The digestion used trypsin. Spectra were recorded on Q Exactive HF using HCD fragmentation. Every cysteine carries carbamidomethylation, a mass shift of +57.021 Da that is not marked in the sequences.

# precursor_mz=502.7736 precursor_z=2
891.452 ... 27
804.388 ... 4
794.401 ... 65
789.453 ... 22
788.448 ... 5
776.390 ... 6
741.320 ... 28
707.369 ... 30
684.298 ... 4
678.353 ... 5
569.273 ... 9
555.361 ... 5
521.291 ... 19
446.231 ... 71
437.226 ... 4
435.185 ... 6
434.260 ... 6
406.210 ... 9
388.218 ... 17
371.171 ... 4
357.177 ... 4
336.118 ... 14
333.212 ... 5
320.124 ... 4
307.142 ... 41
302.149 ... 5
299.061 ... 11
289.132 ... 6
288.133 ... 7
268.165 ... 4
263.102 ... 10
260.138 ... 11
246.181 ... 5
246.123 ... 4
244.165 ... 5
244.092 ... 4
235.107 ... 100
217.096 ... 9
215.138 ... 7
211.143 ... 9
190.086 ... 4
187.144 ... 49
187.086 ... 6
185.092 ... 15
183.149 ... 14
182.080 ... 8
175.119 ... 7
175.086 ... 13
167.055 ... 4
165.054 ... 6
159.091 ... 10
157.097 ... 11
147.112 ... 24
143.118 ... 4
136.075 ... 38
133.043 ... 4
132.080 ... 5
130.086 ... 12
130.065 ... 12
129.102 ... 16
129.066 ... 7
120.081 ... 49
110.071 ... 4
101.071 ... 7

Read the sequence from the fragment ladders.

A neutral mass of 1003.533 Da follows from the precursor at m/z 502.7736 with charge 2+.

Take water plus a proton (19.018) as the start and read the y series from the C-terminus:
y1 147.112: +128.094 = K
y2 246.181: +99.069 = V
y3 333.212: +87.031 = S
y4 434.260: +101.048 = T
y5 521.291: +87.031 = S
y6 707.369: +186.078 = W
y7 794.401: +87.032 = S
y8 891.452: +97.051 = P
MH+ exceeds the last y ion by 113.09, corresponding to L/I

The spectrum is assigned to LPSWSTSVK, calculated mass 1003.534 Da. Telling L from I takes more than these masses.

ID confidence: near certain, 99%
Ion assignments: {"y1-H2O": 129.102, "y1-NH3": 130.086, "y1": 147.112, "imm W": 159.091, "a2": 183.149, "b2": 211.143, "y2": 246.181, "y3": 333.212, "int(PSW)": 371.171, "y4": 434.260, "y8-H2O²⁺": 437.226, "y8²⁺": 446.231, "y5": 521.291, "y6": 707.369, "y7-H2O": 776.390, "y7": 794.401, "y8": 891.452}